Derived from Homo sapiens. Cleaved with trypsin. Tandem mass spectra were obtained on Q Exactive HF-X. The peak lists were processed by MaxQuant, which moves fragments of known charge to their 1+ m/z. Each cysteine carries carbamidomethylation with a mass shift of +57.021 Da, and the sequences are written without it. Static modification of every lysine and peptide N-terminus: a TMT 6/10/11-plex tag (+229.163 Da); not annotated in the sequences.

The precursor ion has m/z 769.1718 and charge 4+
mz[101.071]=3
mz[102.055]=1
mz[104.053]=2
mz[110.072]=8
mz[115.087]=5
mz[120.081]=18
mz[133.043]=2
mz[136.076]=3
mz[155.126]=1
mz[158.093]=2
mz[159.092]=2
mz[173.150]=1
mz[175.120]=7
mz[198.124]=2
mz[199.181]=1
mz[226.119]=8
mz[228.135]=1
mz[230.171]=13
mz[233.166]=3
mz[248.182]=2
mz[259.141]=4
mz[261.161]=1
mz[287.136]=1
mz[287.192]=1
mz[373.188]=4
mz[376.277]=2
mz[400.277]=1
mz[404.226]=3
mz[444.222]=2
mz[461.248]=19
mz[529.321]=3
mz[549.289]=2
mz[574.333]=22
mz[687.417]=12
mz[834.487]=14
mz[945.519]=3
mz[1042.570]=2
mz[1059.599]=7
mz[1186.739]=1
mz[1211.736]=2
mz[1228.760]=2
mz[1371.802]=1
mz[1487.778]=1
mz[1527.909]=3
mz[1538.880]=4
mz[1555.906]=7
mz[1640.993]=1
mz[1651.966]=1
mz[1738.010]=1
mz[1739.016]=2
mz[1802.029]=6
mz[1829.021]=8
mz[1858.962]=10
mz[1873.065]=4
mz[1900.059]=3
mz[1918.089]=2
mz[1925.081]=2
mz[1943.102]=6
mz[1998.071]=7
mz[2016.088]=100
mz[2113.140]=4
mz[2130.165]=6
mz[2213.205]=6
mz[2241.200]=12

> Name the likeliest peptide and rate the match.
GIEWKRPTEICADPQFIIGGATR, probability 0.99

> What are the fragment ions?
mz,ion
574.333,y6
461.248,y5
120.081,imm F
834.487,y8
230.171,tag ion
687.417,y7
1829.021,b11
175.120,y1
1998.071,b13-NH3
1059.599,y10
1555.906,b9
259.141,y2-NH3
373.188,internal-PQF
1538.880,b9-NH3
945.519,y9-NH3
1900.059,b12
1527.909,a9
404.226,y4
101.071,imm Q
529.321,b3
158.093,y1-NH3
444.222,y5-NH3
133.043,imm C(cam)
1228.760,b6
1211.736,b6-NH3
1042.570,y10-NH3
159.092,imm W
102.055,imm E
1651.966,b10-NH3
287.136,internal-GGAT
287.192,b1
400.277,b2
228.135,internal-IGG

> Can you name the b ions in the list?
b1, b2, b3, b6, b9, b11 and b12.